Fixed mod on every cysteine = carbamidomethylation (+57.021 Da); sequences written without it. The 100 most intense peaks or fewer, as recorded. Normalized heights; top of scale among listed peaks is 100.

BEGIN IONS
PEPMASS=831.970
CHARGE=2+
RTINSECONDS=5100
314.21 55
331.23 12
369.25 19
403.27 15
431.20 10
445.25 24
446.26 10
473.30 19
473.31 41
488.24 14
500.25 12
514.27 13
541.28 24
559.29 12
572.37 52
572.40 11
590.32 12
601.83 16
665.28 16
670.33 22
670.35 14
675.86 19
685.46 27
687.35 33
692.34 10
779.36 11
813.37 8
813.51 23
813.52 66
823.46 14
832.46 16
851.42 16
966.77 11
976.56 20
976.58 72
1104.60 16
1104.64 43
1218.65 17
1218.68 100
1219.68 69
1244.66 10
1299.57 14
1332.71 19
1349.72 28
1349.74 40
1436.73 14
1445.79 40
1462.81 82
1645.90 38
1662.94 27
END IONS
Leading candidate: SIIMNQYQLVAAIAK (99%)
Modified residues: none
Formula: C75H127N19O21S
Matched intensity: 64%
Protein: Uncharacterized protein (A0A6M4B9T0)
Observed mass: 1661.925 Da
Interpreted peaks: 314.21: b3 | 331.23: y3 | 445.25: b4 | 473.31: y5 | 541.28: b5-H2O | 559.29: b5 | 572.37: y6 | 670.33: b6-NH3 | 685.46: y7 | 687.35: b6 | 813.52: y8 | 823.46: precursor-NH3++ | 976.58: y9 | 1104.64: y10 | 1218.68: y11 | 1219.68: y11 isotope | 1244.66: b11-NH3 | 1332.71: b12 | 1349.72: y12 | 1445.79: b13 | 1462.81: y13

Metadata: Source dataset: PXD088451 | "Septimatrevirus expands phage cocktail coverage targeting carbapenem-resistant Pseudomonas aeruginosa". Proteins were cut into peptides with trypsin. Tandem mass spectra were obtained on timsTOF HT.